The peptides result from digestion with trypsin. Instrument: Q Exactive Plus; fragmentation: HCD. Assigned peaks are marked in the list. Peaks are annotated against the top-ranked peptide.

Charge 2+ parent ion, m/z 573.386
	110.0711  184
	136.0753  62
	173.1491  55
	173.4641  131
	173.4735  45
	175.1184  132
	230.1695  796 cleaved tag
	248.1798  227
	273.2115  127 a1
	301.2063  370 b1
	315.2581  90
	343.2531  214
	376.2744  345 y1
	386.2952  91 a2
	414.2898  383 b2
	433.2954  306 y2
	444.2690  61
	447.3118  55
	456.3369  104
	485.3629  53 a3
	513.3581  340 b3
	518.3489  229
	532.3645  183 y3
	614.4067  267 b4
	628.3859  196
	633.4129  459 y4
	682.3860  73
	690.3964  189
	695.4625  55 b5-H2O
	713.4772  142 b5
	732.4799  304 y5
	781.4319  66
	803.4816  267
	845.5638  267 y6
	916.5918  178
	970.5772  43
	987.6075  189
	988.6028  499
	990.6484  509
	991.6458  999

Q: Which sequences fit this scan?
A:
  [+229.1629]-ALVTVGK[+229.1629]	firm, 99%